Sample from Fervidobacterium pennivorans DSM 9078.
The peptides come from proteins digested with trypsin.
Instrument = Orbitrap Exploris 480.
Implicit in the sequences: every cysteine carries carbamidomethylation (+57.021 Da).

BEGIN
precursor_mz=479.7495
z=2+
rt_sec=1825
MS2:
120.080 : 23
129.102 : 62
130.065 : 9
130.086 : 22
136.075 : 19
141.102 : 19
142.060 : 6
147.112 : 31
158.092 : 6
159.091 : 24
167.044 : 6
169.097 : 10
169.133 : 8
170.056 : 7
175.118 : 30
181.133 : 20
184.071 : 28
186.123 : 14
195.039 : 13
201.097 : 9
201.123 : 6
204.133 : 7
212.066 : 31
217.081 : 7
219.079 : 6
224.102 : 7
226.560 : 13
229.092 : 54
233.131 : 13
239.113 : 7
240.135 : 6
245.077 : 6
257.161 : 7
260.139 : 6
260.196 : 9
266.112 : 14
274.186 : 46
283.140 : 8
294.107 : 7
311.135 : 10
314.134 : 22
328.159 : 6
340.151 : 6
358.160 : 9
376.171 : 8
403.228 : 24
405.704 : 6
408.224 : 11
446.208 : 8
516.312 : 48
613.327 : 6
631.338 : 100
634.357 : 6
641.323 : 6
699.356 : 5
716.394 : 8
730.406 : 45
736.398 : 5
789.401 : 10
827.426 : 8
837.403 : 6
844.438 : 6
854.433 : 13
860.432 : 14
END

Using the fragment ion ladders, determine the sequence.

The neutral mass of the precursor (m/z 479.7495, 2+) is 957.484 Da.

From the C-terminus, the y series, with water plus one proton (19.018) as its origin:
y1 175.118: +156.100 = R
y2 274.186: +99.068 = V
y3 403.228: +129.042 = E
y4 516.312: +113.084 = L/I
y5 631.338: +115.026 = D
y6 730.406: +99.068 = V
Whole peptide (MH+) minus the last y ion: 228.09 = a gap that could be M + P, or N + N

b series, N-terminal residue first, counted from a proton (1.007):
b2 229.092: +228.085 = a gap that could be M + P, or N + N
b3 328.159: +99.067 = V

From these steps alone: <228.085>VDLEVR. Any L could be I.

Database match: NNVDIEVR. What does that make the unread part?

228.085 = NN (calculated 228.086)
The peptide's calculated mass is 957.488 Da.

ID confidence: 99%
Peak annotations: 158.092 [y1-NH3], 175.118 [y1], 201.097 [a2], 212.066 [b2-NH3], 229.092 [b2], 257.161 [y2-NH3], 274.186 [y2], 311.135 [b3-NH3], 328.159 [b3], 340.151 [internal DIE-H2O], 358.160 [internal DIE], 403.228 [y3], 516.312 [y4], 613.327 [y5-H2O], 631.338 [y5], 730.406 [y6], 827.426 [y7-NH3]